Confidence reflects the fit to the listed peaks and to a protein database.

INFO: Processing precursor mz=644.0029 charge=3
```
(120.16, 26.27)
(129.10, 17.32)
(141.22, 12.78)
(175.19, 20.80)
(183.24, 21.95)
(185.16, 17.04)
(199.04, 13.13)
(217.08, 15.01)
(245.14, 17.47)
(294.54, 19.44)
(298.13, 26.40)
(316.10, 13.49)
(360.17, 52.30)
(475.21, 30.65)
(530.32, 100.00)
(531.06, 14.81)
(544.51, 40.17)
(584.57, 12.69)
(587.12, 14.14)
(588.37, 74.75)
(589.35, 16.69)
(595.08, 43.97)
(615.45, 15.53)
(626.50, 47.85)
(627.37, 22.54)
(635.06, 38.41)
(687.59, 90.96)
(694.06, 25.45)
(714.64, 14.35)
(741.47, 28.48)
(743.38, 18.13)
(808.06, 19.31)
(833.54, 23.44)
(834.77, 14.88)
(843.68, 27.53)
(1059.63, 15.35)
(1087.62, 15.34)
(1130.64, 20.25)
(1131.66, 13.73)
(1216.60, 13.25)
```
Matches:
1. FPAEVAVEGDDIVIN[Deamidated]GKR [0.99]
PTMs: deamidation on N15
Chemical formula: C85H136N22O29
Calculated monoisotopic mass: 1928.9844 Da
Precursor mass error: +1.3 ppm
Matched intensity: 60%
Backbone bonds with an ion: 14 of 17
Residues the ladder does not order: G9-D11, G16-K17
Marked peaks: immonium F (120.16); y1 (175.19); a2 (217.08); b2 (245.14); b3-H2O (298.13); b3 (316.10); y3 (360.17); y4 (475.21); y10++ (544.51); y5 (588.37); y5 isotope (589.35); y17+++ (595.08); b6 (615.45); y6 (687.59); y13++ (694.06); b7 (714.64); y14++ (743.38); y15++ (808.06); y16++ or b8 (843.68); y10 (1087.62); b11 (1130.64); b11 isotope (1131.66); y11 (1216.60)

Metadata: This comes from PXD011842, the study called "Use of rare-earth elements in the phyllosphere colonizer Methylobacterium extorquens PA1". Sample from Methylorubrum extorquens PA1. Experimental condition: strain: PA1; material: bacterial cells. Cleavage enzyme: trypsin. Mass spectrometer Orbitrap Fusion, fragmentation HCD. The fragment scans are low resolution (about ±0.5 m/z).